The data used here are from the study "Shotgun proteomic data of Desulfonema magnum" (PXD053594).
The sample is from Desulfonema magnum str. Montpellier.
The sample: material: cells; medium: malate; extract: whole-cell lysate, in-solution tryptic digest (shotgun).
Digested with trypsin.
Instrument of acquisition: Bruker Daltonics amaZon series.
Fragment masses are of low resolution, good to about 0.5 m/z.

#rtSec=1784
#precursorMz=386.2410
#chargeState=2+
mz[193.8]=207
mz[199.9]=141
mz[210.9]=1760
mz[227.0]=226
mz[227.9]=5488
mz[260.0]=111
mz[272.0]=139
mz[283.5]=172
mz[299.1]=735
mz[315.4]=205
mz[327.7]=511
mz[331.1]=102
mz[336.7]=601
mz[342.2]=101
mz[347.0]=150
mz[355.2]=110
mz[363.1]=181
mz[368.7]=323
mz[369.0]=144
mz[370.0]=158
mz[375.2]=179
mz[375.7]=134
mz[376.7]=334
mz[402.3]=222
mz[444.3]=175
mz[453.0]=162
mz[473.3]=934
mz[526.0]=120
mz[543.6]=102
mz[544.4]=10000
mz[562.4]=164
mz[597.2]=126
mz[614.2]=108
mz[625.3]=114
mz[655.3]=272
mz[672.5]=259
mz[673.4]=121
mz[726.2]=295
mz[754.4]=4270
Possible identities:
- VQAAAALK, very strong, 99%
Mods: none; Chemical formula: C34H62N10O10; Theoretical neutral mass: 770.4650 Da; Intensity explained: 69%; Bonds covered: 4 of 7; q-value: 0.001; Protein match: DNA-binding protein (hup, A0A975BPR6); Residues: 19-26; Organism: Desulfonema magnum; Residues whose order the peaks leave open: A5-K8
Peak assignments: b2-NH3 210.9, b2 227.9, b3 299.1, y7(2+) 336.7, y4 402.3, y5 473.3, y6 544.4, y7-NH3 655.3, y7 672.5, y7 13C 673.4